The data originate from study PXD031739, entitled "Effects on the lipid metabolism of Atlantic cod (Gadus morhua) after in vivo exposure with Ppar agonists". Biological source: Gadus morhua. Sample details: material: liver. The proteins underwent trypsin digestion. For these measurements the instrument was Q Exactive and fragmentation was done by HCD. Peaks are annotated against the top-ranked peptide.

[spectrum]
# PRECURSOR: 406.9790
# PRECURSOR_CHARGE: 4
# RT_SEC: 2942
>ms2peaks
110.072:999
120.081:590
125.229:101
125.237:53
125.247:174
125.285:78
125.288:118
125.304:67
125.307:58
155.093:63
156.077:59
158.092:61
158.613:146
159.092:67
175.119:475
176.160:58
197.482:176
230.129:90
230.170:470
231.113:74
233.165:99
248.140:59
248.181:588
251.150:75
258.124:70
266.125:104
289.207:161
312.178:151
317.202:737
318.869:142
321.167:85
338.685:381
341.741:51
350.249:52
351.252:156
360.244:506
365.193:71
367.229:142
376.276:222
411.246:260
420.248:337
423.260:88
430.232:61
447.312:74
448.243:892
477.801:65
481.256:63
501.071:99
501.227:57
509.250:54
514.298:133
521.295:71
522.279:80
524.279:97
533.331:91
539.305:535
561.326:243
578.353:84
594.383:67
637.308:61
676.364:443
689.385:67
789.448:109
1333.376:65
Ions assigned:
  110.072 immonium H
  120.081 immonium F
  158.092 y1-NH3+
  175.119 y1+
  230.170 intact tag
  251.150 internal-IH
  266.125 internal-HQ
  289.207 a1+
  312.178 y2+
  317.202 b1+
  338.685 y5++
  365.193 internal-HQV
  411.246 y3+
  420.248 a2+
  430.232 b2-H2O+
  448.243 b2+
  521.295 y4-H2O+
  522.279 y4-NH3+
  524.279 y8-NH3++
  533.331 a3+
  539.305 y4+
  561.326 b3+
  676.364 y5+
  689.385 b4+
  789.448 y6+
Top hit: [+229.1629]-SMLQFIHQVHR
P(correct): 99%
Modified residues: a TMT 6/10/11-plex tag on the N-terminus | Theoretical neutral mass: 1623.8871 Da | Mass error: -0.1 ppm | Explained intensity: 63% | Bond coverage: 10 of 10 | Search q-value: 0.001 | Protein match: Carboxypeptidase D, a (cpda, A0A8C5AQC6) | Location: 775-785 | Species: Gadus morhua | Neutral mass: 1623.887 Da | Order not fixed by the main ion series: none